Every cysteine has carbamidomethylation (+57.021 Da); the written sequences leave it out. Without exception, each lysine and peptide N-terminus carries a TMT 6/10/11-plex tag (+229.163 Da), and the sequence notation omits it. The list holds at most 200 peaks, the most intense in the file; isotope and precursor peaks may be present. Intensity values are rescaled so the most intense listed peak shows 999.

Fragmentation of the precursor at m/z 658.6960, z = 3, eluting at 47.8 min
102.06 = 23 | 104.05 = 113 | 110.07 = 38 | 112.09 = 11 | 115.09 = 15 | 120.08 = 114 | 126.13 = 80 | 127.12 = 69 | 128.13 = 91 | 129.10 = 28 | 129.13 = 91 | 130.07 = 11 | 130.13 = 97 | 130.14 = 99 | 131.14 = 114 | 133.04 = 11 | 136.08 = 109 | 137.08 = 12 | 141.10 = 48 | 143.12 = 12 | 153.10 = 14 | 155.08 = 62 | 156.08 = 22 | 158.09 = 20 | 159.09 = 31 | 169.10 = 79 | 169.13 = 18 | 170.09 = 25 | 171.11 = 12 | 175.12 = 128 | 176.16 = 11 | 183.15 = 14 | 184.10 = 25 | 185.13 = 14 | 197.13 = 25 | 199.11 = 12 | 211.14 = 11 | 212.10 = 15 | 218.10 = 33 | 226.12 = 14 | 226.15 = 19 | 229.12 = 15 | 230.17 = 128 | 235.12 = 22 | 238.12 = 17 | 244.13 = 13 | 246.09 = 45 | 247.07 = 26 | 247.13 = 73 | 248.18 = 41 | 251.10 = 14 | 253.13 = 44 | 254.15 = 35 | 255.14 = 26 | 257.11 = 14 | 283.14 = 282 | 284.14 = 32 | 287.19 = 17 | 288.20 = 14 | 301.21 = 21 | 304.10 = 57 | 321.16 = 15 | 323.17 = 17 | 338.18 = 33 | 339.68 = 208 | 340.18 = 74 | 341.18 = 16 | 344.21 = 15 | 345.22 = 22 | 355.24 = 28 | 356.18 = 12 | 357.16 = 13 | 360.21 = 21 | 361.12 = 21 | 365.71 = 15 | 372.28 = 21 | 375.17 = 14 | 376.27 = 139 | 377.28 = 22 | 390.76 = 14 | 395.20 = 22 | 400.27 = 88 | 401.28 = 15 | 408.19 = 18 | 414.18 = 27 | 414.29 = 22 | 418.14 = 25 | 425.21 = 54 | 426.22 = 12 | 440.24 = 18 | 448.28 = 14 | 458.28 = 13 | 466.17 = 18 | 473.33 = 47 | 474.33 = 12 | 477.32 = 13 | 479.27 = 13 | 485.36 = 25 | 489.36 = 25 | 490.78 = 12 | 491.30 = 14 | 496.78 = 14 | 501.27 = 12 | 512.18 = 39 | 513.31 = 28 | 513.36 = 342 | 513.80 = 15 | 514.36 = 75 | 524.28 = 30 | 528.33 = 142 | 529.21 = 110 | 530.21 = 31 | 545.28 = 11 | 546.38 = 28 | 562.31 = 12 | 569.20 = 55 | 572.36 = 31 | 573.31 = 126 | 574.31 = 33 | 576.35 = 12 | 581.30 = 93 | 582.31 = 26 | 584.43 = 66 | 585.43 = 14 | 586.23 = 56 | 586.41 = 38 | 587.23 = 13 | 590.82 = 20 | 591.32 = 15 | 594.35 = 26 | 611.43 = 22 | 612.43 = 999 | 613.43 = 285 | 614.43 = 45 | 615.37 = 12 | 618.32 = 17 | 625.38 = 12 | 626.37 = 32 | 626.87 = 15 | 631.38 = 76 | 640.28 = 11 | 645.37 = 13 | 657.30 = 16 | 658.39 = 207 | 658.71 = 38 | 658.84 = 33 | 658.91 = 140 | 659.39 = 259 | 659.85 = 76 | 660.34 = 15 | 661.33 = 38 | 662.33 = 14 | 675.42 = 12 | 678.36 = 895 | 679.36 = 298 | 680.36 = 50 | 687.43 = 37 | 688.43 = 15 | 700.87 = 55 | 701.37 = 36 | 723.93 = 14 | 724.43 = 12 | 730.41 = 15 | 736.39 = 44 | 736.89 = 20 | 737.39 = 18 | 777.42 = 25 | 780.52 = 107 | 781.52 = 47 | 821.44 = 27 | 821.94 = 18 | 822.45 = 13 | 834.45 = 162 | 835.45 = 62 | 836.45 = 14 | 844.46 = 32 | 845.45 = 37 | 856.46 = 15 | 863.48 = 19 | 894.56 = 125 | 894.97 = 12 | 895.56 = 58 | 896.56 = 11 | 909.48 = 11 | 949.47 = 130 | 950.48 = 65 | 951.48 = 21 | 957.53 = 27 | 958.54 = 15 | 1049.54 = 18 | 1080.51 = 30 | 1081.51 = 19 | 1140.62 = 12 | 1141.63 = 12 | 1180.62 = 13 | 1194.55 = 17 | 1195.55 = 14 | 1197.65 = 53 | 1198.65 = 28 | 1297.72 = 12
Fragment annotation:
- 175.12: y1
- 338.18: y2
- 425.21: y3
- 524.28: y4
- 581.30: y5
- 678.36: y6
- 339.68: y6^2+
- 777.42: y7
- 834.45: y8
- 949.47: y9
- 1080.51: y10
- 1194.55: y11
- 287.19: b1
- 400.27: b2
- 513.36: b3
- 612.43: b4
- 780.52: b6
- 894.56: b7
- 1140.62: b9
- 1197.65: b10
- 158.09: y1-17
- 321.16: y2-17
- 408.19: y3-17
- 660.34: y6-18
- 661.33: y6-17
- 1180.62: b10-17
- 372.28: a2
- 485.36: a3
- 584.43: a4
- 141.10: internal PA-28
- 155.08: internal PG
- 169.10: internal PA
- 169.13: internal VP-28
- 197.13: internal VP
- 218.10: internal NM-28
- 226.12: internal GVS-18
- 244.13: internal GVS
- 246.09: internal NM
- 247.07: internal MD
- 251.10: internal SY
- 254.15: internal GVP
- 283.14: internal PAN
- 304.10: internal MDG
- 341.18: internal PGVS
- 361.12: internal NMD
- 414.18: internal PANM
- 418.14: internal NMDG
- 529.21: internal PANMD
- 586.23: internal PANMDG
- 104.05: imm. M
- 112.09: imm. R-17
- 136.08: imm. Y
- 230.17: whole tag
- 126.13: reporter
- 127.12: reporter
- 128.13: reporter
- 129.13: reporter
- 130.13: reporter
- 130.14: reporter
- 131.14: reporter
- 137.08: imm. Y isotope
- 284.14: internal PAN isotope
- 340.18: y6^2+ isotope
- 401.28: b2 isotope
- 426.22: y3 isotope
- 514.36: b3 isotope
- 530.21: internal PANMD isotope
- 582.31: y5 isotope
- 585.43: a4 isotope
- 587.23: internal PANMDG isotope
- 613.43: b4 isotope
- 614.43: b4 2nd isotope
- 662.33: y6-17 isotope
- 679.36: y6 isotope
- 680.36: y6 2nd isotope
- 781.52: b6 isotope
- 835.45: y8 isotope
- 836.45: y8 2nd isotope
- 895.56: b7 isotope
- 896.56: b7 2nd isotope
- 950.48: y9 isotope
- 951.48: y9 2nd isotope
- 1081.51: y10 isotope
- 1141.63: b9 isotope
- 1195.55: y11 isotope
- 1198.65: b10 isotope
Top candidate: GILVPANMDGVPGVSYR
P(correct): 99%
Monoisotopic mass: 1973.0607 Da | Intensity explained: 67% | Bond coverage: 15 of 16 | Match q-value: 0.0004 | Protein match: Copper resistance system multicopper oxidase (E8L03_02415, A0ABX6NDL7) | Location: 107-123 | Organism: Oceanidesulfovibrio marinus | Observed mass: 1973.066 Da | Peptide ends: one end was not made by the enzyme

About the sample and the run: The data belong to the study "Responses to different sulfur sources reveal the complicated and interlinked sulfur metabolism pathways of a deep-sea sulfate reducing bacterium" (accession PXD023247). Organism: Oceanidesulfovibrio marinus. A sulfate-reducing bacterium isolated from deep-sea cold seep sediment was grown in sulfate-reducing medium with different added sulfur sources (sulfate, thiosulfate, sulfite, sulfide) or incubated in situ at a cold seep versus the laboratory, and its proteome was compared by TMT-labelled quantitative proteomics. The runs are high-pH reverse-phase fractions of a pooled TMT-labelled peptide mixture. Recorded for this sample: run type: fraction series; strain: CS1; material: cells. Proteolysis was carried out with trypsin. Fragmentation: HCD; instrument: Q Exactive Plus.